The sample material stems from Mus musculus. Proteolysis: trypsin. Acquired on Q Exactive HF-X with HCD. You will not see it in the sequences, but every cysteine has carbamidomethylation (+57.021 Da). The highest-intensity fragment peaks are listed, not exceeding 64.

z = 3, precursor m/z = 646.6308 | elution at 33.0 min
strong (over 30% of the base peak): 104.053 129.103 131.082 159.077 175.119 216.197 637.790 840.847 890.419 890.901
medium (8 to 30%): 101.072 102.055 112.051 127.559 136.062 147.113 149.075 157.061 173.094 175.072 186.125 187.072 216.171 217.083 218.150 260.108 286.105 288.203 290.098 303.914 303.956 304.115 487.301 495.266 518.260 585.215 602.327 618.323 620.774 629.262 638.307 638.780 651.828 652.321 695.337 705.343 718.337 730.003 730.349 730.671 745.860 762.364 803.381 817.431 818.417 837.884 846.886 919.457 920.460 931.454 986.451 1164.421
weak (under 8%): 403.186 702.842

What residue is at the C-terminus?
The residue is arginine (R).

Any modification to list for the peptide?
No modification to report.

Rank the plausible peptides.
1. SASSDTSEELNSQDSPKR (99%)

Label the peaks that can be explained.
101.072 [immonium Q] | 102.055 [immonium E] | 131.082 [a2] | 159.077 [b2] | 175.119 [y1] | 286.105 [int. SDT-H2O] | 290.098 [int. SSD] | 304.115 [int. SDT] | 487.301 [y4] | 602.327 [y5] | 651.828 [y11++] | 695.337 [y12++] | 745.860 [y13++] | 803.381 [y14++] | 817.431 [y7] | 837.884 [y15-H2O++] | 846.886 [y15++] | 890.419 [y16++] | 931.454 [y8]

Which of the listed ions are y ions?
y1, y4, y5, y7, y8, y11, y12, y13, y14, y15 and y16.

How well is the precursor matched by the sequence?
Theory gives m/z 646.6276; the error is then +4.9 ppm.

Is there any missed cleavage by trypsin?
1 altogether: after K17.